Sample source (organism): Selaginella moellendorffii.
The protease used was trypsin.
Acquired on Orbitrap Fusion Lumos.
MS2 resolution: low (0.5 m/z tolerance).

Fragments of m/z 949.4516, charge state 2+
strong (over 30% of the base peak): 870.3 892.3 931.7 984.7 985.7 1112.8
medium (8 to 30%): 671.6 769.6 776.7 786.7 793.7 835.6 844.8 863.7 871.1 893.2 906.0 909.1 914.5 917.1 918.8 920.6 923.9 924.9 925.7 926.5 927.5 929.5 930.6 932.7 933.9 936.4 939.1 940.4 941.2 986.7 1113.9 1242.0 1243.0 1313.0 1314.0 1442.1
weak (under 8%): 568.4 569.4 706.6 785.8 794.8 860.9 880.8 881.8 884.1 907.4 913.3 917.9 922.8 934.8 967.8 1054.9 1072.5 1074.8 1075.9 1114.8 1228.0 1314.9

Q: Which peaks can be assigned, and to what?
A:
568.4 → b_5-H2O
671.6 → y_5
769.6 → b_7-NH3
785.8 → y_13²⁺
786.7 → b_7
892.3 → y_15²⁺
914.5 → b_8
967.8 → y_8-NH3
984.7 → y_8
985.7 → y_8 13C
1112.8 → y_9
1113.9 → y_9 13C
1228.0 → b_11
1242.0 → y_10
1243.0 → y_10 13C
1313.0 → y_11
1442.1 → y_12

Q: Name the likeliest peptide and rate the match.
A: DNVQEAEKPSEGYYIR
Reliability: very strong, 99%

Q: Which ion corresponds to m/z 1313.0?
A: The identity of the m/z 1313.0 peak is y_11: the last 11 residues (AEKPSEGYYIR), charge 1+.